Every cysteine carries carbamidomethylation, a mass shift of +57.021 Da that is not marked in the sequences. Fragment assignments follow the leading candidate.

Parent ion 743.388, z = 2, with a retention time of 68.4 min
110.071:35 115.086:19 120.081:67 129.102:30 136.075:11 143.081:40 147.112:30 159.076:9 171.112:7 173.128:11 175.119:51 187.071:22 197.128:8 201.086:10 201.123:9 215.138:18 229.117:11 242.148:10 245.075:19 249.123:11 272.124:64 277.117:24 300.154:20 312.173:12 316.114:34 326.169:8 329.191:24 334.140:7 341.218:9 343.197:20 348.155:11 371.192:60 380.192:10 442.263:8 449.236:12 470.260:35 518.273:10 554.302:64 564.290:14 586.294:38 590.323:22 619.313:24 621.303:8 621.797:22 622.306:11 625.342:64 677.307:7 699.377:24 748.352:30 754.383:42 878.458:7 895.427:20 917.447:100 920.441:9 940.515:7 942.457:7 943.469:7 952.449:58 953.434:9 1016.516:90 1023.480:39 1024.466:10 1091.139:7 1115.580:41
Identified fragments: y1 (175.119); y3 (329.191); y5 (554.302); y6 (625.342); y7 (754.383); y8 (917.447); y9 (1016.516); y10 (1115.580); b2 (143.081); b3 (272.124); b4 (371.192); b5 (470.260); a2 (115.086); a4 (343.197); a5 (442.263); internal-AE (201.086); internal-EV-28 (201.123); internal-EV (229.117); internal-AEV (300.154); internal-PQPG (380.192); imm Y (136.075)
Candidate: AAEVVVYEAPQPGR
Conf.: 0.99
Molecular formula: C66H104N18O21
Calculated monoisotopic mass: 1484.7623 Da
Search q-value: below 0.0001
Protein: Taperin (Tprn, A2AI08)
Protein's organism: Mus musculus
Order not fixed by the main ion series: P10-Q11, P12-G13

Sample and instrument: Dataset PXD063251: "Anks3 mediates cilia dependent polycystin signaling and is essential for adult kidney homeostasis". In terms of species, the sample is from Mus musculus. The study asks how Anks3 mediates cilia-dependent polycystin signaling in the kidney. Anks3 was immunoprecipitated from primary kidney cell cultures of an inducible Pkd1 conditional mouse line, with (Pkd1 knockout) or without (wild type) in vitro doxycycline induction, three mice each. The Anks3 interactors and phosphorylation changes were compared by label-free proteomics. Sample conditions: strain: Pkd1 flox/flox; Pax8rtTA; TetOCre; material: primary kidney cell culture; extract: anti-Anks3 immunoprecipitate, 75 kDa gel band. The peptides result from digestion with trypsin. Measurements were performed with Q Exactive Plus as the instrument.